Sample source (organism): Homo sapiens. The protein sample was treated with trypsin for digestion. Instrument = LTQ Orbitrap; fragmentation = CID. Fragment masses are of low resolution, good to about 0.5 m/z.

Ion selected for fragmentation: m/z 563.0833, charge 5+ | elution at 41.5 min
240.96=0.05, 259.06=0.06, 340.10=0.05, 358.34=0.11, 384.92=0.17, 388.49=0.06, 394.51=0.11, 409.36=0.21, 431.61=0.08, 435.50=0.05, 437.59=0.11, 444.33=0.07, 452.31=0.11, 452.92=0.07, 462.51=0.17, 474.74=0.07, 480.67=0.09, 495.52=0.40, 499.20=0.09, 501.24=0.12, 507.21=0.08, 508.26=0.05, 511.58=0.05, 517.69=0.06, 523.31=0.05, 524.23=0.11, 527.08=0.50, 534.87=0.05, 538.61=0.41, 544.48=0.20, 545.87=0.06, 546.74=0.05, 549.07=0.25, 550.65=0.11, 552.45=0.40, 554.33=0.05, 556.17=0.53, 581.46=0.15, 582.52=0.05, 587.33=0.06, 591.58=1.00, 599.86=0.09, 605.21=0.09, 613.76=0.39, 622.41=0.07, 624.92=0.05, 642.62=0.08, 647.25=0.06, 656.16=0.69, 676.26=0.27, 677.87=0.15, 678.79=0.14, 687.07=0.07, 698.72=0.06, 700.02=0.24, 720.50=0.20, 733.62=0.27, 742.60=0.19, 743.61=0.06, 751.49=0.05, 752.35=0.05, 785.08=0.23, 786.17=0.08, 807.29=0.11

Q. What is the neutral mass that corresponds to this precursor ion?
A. M = (m/z − 1.00728) × 5 = 2810.380 Da.

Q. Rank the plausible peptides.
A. {"(tmt)-AAELTATQVEEEEEEEDFRK(tmt)": "99%"}

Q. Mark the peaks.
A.
y(1)-18 or b(5)(2+) 358.34
y(5)(2+) 462.51
b(3) 501.24
y(6)(2+) 527.08
y(7)(2+) 591.58
y(12)(3+) 599.86
b(10)(2+) 622.41
y(13)(3+) 642.62
y(8)(2+) 656.16
y(14)(3+) 676.26
b(11)-18(2+) 677.87
b(11)(2+) 687.07
y(9)(2+) 720.50
y(16)(3+) 733.62
b(12)-18(2+) 742.60
b(12)(2+) 751.49
y(10)(2+) 785.08

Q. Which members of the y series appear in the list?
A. y5, y6, y7, y8, y9, y10, y12, y13, y14 and y16.